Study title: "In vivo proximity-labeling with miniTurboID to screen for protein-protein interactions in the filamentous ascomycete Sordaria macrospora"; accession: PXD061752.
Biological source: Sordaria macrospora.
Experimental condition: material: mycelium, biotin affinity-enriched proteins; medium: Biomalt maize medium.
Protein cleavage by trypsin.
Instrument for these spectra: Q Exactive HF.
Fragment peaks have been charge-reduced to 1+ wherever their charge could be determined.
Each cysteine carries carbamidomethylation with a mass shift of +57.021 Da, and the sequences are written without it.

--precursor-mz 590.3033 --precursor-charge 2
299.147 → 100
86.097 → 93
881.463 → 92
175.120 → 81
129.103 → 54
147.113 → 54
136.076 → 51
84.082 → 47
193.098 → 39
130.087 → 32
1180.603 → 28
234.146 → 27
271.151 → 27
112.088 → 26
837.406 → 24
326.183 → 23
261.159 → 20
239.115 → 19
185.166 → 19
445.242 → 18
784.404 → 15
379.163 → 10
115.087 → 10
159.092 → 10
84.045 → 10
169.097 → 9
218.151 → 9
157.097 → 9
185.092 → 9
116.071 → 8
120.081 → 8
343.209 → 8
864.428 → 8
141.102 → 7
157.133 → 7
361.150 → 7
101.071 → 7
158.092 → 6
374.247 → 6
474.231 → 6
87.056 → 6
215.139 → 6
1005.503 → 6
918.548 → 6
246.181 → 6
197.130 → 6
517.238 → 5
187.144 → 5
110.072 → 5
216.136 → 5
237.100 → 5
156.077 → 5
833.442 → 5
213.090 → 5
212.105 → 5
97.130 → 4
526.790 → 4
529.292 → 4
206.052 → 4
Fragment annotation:
299.147 b2
881.463 y8
175.120 y1
271.151 a2
112.088 immonium R-NH3
837.406 b7
326.183 y3-NH3
784.404 y7
159.092 immonium W
343.209 y3
864.428 y8-NH3
158.092 y1-NH3
87.056 immonium N
1005.503 b9
529.292 y4
Matches:
#1 (fo)-NRPPASWPAR | fair
Neutral mass: 1178.592 Da